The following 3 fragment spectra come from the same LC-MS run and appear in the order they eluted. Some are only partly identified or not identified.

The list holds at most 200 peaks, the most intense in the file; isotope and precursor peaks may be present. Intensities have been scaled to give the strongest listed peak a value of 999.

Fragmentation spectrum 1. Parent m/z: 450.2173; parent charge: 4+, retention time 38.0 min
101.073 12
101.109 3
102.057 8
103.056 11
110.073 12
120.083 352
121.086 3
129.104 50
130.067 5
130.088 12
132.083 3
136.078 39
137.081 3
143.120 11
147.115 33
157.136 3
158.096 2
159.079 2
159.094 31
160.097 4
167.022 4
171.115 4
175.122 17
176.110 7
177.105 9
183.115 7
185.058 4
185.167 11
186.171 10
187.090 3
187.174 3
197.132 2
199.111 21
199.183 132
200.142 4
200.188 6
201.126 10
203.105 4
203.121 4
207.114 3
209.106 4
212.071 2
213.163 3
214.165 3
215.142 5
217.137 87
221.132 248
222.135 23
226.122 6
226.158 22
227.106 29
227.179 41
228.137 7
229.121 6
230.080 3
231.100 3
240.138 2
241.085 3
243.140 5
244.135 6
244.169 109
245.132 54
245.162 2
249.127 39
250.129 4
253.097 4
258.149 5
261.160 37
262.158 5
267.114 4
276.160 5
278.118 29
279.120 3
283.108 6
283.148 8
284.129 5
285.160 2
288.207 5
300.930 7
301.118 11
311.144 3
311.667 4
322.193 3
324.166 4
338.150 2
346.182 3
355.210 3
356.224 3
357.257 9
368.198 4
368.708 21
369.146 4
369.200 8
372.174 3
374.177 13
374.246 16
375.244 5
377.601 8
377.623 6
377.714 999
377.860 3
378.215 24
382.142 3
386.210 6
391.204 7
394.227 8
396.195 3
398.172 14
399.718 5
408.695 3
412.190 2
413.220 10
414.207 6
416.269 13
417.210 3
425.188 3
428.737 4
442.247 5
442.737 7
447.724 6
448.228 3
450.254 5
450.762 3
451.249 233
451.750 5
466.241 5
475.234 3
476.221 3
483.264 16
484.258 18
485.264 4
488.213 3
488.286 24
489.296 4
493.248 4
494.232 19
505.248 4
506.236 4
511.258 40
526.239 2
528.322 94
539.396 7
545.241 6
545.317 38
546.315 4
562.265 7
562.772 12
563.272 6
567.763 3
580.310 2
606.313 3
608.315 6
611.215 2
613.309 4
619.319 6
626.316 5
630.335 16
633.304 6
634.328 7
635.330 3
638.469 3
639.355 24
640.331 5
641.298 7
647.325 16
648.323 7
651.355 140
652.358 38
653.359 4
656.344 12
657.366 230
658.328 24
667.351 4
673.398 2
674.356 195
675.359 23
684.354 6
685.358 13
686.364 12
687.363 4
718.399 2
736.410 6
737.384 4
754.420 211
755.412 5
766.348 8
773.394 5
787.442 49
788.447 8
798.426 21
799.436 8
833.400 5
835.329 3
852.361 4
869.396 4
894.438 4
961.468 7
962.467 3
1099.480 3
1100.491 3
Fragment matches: [(147.115, "y(1)"), (276.160, "y(2)"), (413.220, "y(3)"), (207.114, "y(3)^2"), (484.258, "y(4)"), (647.325, "y(5)"), (324.166, "y(5)^2"), (833.400, "y(6)"), (961.468, "y(8)"), (606.313, "y(10)^2"), (229.121, "b(2)"), (130.088, "y(1)-NH3"), (258.149, "y(2)-H2O"), (130.067, "y(2)-NH3^2"), (396.195, "y(3)-NH3"), (466.241, "y(4)-H2O"), (408.695, "y(6)-NH3^2"), (201.126, "a(2)"), (110.073, "imm H"), (136.078, "imm Y"), (159.094, "imm W"), (137.081, "imm Y M+1"), (160.097, "imm W M+1"), (485.264, "y(4) M+1"), (648.323, "y(5) M+1"), (962.467, "y(8) M+1")]
Likeliest peptide: LDNEDHIGAWYAHEK
Estimated confidence: possible

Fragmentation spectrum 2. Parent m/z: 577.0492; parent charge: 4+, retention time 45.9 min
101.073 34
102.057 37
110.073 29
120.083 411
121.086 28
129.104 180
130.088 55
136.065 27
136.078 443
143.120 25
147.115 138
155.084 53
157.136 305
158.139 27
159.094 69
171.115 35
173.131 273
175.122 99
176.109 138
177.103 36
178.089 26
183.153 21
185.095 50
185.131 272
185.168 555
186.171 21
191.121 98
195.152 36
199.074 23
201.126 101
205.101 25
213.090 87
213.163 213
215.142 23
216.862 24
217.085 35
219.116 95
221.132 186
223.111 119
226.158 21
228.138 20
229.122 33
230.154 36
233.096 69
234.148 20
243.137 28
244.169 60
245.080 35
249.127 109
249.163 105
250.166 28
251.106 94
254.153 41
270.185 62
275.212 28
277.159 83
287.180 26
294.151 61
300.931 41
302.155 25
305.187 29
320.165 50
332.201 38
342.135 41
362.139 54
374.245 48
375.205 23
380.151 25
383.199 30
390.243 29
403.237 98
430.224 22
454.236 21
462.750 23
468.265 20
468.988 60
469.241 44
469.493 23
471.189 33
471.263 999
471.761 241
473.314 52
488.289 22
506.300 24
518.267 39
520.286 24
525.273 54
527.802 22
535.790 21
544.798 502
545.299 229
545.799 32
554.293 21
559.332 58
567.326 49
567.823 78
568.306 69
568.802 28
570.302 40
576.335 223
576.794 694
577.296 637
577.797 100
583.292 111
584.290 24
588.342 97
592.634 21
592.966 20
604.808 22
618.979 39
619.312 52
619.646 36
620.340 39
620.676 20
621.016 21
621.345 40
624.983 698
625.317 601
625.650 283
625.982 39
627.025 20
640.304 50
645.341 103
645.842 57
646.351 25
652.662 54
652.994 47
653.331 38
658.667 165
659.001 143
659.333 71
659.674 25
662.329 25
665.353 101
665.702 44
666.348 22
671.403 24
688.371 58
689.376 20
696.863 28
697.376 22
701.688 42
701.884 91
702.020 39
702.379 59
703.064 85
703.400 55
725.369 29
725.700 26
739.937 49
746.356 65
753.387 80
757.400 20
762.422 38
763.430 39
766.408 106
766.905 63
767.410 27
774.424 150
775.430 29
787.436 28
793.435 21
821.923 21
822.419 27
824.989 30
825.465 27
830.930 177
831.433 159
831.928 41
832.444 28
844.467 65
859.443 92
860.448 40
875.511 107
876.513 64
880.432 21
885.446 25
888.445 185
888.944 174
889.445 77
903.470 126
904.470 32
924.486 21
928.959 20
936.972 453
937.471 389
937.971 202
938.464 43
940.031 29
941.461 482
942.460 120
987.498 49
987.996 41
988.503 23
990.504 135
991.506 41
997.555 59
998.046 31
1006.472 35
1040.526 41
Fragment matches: [(175.122, "y(1)"), (403.237, "y(3)"), (518.267, "y(4)"), (793.435, "y(6)"), (645.341, "y(11)^2"), (701.884, "y(12)^2"), (468.265, "y(12)^3"), (766.408, "y(13)^2"), (830.930, "y(14)^2"), (554.293, "y(14)^3"), (888.445, "y(15)^2"), (592.634, "y(15)^3"), (936.972, "y(16)^2"), (624.983, "y(16)^3"), (987.498, "y(17)^2"), (658.667, "y(17)^3"), (185.131, "b(2)"), (332.201, "b(3)"), (757.400, "y(13)-H2O^2"), (821.923, "y(14)-H2O^2"), (822.419, "y(14)-NH3^2"), (157.136, "a(2)"), (302.155, "internal-AFT-H2O"), (320.165, "internal-AFT"), (342.135, "internal-PDE"), (102.057, "imm E"), (120.083, "imm F"), (121.086, "imm F M+1"), (158.139, "a(2) M+1"), (592.966, "y(15)^3 M+1"), (625.317, "y(16)^3 M+1"), (625.650, "y(16)^3 M+2"), (625.982, "y(16)^3 M+3"), (645.842, "y(11)^2 M+1"), (659.001, "y(17)^3 M+1"), (659.333, "y(17)^3 M+2"), (766.905, "y(13)^2 M+1"), (767.410, "y(13)^2 M+2"), (831.433, "y(14)^2 M+1"), (831.928, "y(14)^2 M+2"), (888.944, "y(15)^2 M+1"), (889.445, "y(15)^2 M+2"), (937.471, "y(16)^2 M+1"), (937.971, "y(16)^2 M+2"), (987.996, "y(17)^2 M+1"), (988.503, "y(17)^2 M+2")]
Likeliest peptide: IAFTPDEEIGRGPEKFDVER
Estimated confidence: confident
Mass error: +12.6 ppm | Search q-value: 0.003 | Source protein: Peptidase T (pepT, A0A1D2LGF3) | Protein positions: 168-187 | Organism: Brochothrix thermosphacta

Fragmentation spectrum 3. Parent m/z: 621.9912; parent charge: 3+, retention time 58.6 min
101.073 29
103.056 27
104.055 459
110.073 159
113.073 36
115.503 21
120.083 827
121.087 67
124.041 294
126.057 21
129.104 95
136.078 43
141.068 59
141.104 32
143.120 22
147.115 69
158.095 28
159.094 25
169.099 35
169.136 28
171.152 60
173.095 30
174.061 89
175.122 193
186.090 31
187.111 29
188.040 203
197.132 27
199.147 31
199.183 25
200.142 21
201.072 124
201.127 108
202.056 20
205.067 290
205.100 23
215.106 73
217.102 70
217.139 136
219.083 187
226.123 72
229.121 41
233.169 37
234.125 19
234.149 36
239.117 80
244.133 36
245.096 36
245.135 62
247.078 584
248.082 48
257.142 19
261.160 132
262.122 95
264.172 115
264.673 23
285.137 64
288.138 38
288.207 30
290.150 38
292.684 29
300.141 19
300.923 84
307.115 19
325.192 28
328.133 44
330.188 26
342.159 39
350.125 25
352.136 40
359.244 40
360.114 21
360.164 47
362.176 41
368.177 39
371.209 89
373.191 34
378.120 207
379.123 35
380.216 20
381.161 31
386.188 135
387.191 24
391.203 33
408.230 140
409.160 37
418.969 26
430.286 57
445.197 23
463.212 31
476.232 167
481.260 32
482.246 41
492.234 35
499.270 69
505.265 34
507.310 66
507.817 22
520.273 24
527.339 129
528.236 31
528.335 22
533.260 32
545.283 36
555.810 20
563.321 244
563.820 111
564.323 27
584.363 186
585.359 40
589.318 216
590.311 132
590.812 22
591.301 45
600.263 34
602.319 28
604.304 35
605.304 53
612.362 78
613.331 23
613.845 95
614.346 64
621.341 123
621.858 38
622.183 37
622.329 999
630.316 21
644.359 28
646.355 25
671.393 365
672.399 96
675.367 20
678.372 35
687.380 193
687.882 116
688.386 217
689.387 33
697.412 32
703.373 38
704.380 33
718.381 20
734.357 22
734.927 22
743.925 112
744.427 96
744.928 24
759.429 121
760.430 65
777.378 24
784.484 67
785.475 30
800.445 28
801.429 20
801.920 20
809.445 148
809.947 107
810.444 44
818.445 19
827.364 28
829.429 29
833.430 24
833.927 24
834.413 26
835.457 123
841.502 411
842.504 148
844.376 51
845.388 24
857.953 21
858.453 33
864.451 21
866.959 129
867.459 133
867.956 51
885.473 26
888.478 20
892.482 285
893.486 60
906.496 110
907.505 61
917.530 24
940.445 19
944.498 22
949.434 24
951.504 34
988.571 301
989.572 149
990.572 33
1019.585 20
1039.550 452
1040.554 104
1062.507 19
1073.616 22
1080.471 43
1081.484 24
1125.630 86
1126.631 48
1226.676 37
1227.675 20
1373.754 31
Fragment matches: [(175.122, "y(1)"), (288.207, "y(2)"), (359.244, "y(3)"), (430.286, "y(4)"), (527.339, "y(5)"), (264.172, "y(5)^2"), (584.363, "y(6)"), (292.684, "y(6)^2"), (671.393, "y(7)"), (784.484, "y(8)"), (841.502, "y(9)"), (988.571, "y(10)"), (1125.630, "y(11)"), (563.321, "y(11)^2"), (1226.676, "y(12)"), (613.845, "y(12)^2"), (1373.754, "y(13)"), (687.380, "y(13)^2"), (743.925, "y(14)^2"), (809.445, "y(15)^2"), (866.959, "y(16)^2"), (247.078, "b(2)"), (378.120, "b(3)"), (1080.471, "b(9)"), (158.095, "y(1)-NH3"), (678.372, "y(13)-H2O^2"), (800.445, "y(15)-H2O^2"), (857.953, "y(16)-H2O^2"), (858.453, "y(16)-NH3^2"), (360.114, "b(3)-H2O"), (219.083, "a(2)"), (350.125, "a(3)"), (141.104, "internal-PA-CO"), (169.099, "internal-PA"), (201.127, "internal-IS"), (205.100, "internal-FG"), (217.139, "internal-MI-CO"), (226.123, "internal-GPA"), (239.117, "internal-TH"), (245.135, "internal-MI"), (257.142, "internal-HF-CO"), (285.137, "internal-HF"), (342.159, "internal-HFG"), (360.164, "internal-DMI"), (368.177, "internal-FTH-H2O"), (386.188, "internal-FTH"), (499.270, "internal-IFTH"), (533.260, "internal-FTHF"), (104.055, "imm M"), (110.073, "imm H"), (120.083, "imm F"), (121.087, "imm F M+1"), (248.082, "b(2) M+1"), (264.673, "y(5)^2 M+1"), (379.123, "b(3) M+1"), (387.191, "internal-FTH M+1"), (563.820, "y(11)^2 M+1"), (564.323, "y(11)^2 M+2"), (614.346, "y(12)^2 M+1"), (672.399, "y(7) M+1"), (687.882, "y(13)^2 M+1"), (744.427, "y(14)^2 M+1"), (744.928, "y(14)^2 M+2"), (809.947, "y(15)^2 M+1"), (810.444, "y(15)^2 M+2"), (842.504, "y(9) M+1"), (867.459, "y(16)^2 M+1"), (867.956, "y(16)^2 M+2"), (989.572, "y(10) M+1"), (990.572, "y(10) M+2"), (1126.631, "y(11) M+1"), (1227.675, "y(12) M+1")]
Likeliest peptide: MDMIFTHFGISGPAALR
Estimated confidence: confident
Mass error: +18.6 ppm | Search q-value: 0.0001
Likely also present: GM[+15.9949]FGFVIWDR/2 at m/z 622.31, with b(2) 205.067, y(2) 290.150, b(3) 352.136, b(4) 409.160, y(3) 476.232, y(4) 589.318, y(5) 688.386, y(6) 835.457, y(7) 892.482, y(8) 1039.550

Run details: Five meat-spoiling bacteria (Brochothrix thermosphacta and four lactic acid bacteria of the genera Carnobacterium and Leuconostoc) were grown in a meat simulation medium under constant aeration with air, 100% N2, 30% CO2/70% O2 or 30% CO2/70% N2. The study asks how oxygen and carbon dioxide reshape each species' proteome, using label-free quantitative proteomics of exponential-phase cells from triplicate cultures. Recorded for this sample: material: bacterial cells; medium: meat simulation medium; time: exponential growth phase. Digestion enzyme: trypsin. Instrument = Q Exactive HF-X; fragmentation = HCD.